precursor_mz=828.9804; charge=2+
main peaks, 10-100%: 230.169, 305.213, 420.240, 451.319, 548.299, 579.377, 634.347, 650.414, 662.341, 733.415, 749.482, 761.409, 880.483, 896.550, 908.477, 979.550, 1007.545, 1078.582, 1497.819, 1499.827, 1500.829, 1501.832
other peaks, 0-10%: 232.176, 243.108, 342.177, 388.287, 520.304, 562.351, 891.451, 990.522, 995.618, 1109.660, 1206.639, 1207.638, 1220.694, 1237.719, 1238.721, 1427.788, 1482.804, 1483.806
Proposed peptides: {"[TMTpro]-DQNVFVAQK[TMTpro]": "99%"}
Mods: a TMTpro tag on the N-terminus and a TMTpro tag on K9 | Chemical formula: C62[13C]14H123N15[15N]4O21 | Theoretical neutral mass: 1655.9492 Da | Cleavages seen: 8 of 8 | Protein: Collagen alpha-3(VI) chain (COL6A3, P12111) | Residues the ladder does not order: none
Marked peaks:
243.11	int. QN
305.21	tag ion
342.18	int. QNV
420.24	b1+
451.32	y1+
520.30	a2+
548.30	b2+
562.35	y2-NH3+
579.38	y2+
634.35	a3+
650.41	y3+
662.34	b3+
733.42	a4+
749.48	y4+
761.41	b4+
880.48	a5+
891.45	b5-NH3+
896.55	y5+
908.48	b5+
979.55	a6+
990.52	b6-NH3+
995.62	y6+
1007.55	b6+
1078.58	b7+
1109.66	y7+
1206.64	b8+
1207.64	b8+ M+1
1220.69	y8-NH3+
1237.72	y8+
1238.72	y8+ M+1

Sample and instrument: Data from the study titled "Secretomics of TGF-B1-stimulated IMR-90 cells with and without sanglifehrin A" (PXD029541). Source organism: Homo sapiens. Recorded for this sample: strain: IMR-90; material: lung fibroblast culture supernatant (secretome); method: TMT multiplexed, Orbitrap Fusion Lumos; extract: tryptic peptides. The digesting enzyme was trypsin.